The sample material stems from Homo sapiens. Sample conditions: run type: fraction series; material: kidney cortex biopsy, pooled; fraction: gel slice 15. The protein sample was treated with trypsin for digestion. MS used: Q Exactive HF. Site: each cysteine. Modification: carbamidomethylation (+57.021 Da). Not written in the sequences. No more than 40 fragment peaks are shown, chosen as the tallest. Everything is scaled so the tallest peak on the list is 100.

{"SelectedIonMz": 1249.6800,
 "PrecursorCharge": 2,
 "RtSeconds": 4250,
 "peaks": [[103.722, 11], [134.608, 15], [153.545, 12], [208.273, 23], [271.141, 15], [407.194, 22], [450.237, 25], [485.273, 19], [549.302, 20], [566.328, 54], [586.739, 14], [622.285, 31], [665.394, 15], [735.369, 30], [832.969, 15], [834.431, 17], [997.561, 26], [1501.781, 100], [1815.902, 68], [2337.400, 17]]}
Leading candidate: VGNLTVVGKEPESILQVLSQMEK
Conf.: 0.90
PTMs: none
Chemical formula: C109H188N28O36S
Calculated mass: 2497.3462 Da
Error: -0.3 ppm
Share of listed intensity explained: 63%
Backbone bonds with an ion: 7 of 22
Neutral mass: 2497.345 Da
Assigned peaks:
b3: 271.141
y3: 407.194
b5: 485.273
b6-H2O: 566.328
y5: 622.285
b7-H2O: 665.394
y6: 735.369
b16(2+): 832.969
y7: 834.431
b10: 997.561
y13: 1501.781